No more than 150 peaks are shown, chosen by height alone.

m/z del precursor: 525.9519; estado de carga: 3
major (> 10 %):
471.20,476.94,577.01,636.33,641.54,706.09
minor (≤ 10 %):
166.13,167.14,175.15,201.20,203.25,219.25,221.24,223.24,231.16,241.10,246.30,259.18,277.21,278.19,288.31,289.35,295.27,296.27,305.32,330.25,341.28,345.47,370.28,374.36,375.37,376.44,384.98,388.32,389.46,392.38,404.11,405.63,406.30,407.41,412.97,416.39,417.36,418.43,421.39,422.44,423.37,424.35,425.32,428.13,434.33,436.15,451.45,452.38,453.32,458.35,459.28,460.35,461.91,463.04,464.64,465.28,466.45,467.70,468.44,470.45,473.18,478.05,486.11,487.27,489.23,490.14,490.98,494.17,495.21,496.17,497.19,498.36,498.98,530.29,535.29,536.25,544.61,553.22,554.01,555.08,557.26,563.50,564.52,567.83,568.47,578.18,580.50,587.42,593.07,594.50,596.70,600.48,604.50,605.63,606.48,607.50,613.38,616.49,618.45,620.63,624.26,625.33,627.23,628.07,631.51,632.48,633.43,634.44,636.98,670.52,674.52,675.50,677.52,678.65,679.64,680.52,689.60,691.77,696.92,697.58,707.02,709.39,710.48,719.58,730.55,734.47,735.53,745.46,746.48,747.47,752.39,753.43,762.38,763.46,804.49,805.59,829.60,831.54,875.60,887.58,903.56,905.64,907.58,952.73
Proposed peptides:
1. [iTRAQ8plex]-SK[iTRAQ8plex]QAEEEF, very high
Modified residues: an iTRAQ 8-plex tag on the N-terminus and an iTRAQ 8-plex tag on K2; Calculated mass: 1574.8402 Da; Bond coverage: 7 of 7; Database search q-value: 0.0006; Order taken from the database: none
Labelled peaks: b7^2 = 706.09, b6^2 = 641.54, b5^2 = 577.01, b3^2 = 476.94, b2^2 = 412.97, y2-18 = 277.21, y1 = 166.13, y3 = 424.35, y5 = 624.26, y3-18 = 406.30, y4 = 553.22, y7^2 = 593.07, y2 = 295.27, y6 = 752.39, b1 = 392.38, y4-18 = 535.29, y5 M+1 = 625.33, y3 M+1 = 425.32, y6 M+1 = 753.43, y3-18 M+1 = 407.41, y4-18 M+1 = 536.25

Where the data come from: The biological material was derived from Rattus rattus. Conditions of this sample: material: INS-1E insulinoma cells; strain: INS-1E. Digestion was done with trypsin. Note that the data were acquired on LTQ Orbitrap Velos with CID fragmentation. Fragment m/z values are accurate only to about 0.5.